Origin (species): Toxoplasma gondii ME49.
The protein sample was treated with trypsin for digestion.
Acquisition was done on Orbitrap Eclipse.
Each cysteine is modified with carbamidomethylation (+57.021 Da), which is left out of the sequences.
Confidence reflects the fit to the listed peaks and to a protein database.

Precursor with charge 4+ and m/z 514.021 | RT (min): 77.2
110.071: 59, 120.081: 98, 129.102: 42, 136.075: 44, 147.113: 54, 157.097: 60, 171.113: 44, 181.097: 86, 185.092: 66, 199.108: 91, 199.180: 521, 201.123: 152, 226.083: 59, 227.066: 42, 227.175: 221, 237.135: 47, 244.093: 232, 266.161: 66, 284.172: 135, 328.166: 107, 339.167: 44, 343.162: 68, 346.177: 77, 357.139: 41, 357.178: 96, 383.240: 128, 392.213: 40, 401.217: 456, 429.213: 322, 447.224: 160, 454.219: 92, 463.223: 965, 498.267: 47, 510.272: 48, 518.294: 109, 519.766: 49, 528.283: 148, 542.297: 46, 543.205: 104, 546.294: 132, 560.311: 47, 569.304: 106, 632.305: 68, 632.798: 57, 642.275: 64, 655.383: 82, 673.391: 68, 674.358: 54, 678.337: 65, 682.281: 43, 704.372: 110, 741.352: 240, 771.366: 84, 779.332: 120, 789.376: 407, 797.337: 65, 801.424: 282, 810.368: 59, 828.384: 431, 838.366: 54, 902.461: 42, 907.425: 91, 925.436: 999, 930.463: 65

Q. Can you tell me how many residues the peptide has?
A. Residue count: 19.

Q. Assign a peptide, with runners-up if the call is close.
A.
1) ILPTFTVQDIPSGDADVHK [99%]

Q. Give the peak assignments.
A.
* 147.11 = y_1
* 284.17 = y_2
* 383.24 = y_3
* 498.27 = y_4
* 569.30 = y_5
* 741.35 = y_7
* 828.38 = y_8
* 925.44 = y_9
* 463.22 = y_9²⁺
* 519.77 = y_10²⁺
* 227.18 = b_2
* 673.39 = b_6
* 129.10 = y_1-H2O
* 266.16 = y_2-H2O
* 810.37 = y_8-H2O
* 907.43 = y_9-H2O
* 454.22 = y_9-H2O²⁺
* 632.31 = y_12-H2O²⁺
* 632.80 = y_12-NH3²⁺
* 655.38 = b_6-H2O
* 199.18 = a_2
* 157.10 = internal-PS-CO
* 171.11 = internal-PT-CO
* 181.10 = internal-PT-H2O
* 185.09 = internal-PS
* 199.11 = internal-PT
* 201.12 = internal-TV
* 237.14 = internal-VH
* 244.09 = internal-QD
* 328.17 = internal-PTF-H2O
* 343.16 = internal-VQD
* 346.18 = internal-PTF
* 357.14 = internal-PSGD
* 357.18 = internal-QDI
* 447.22 = internal-PTFT
* 543.21 = internal-PSGDAD
* 546.29 = internal-PTFTV
* 110.07 = imm(H)
* 120.08 = imm(F)

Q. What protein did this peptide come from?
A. Transmembrane protein (TGME49_258870, S8F787), residues 258 to 276.

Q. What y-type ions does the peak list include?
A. y1, y2, y3, y4, y5, y7, y8, y9 and y10.

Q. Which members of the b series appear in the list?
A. b2 and b6.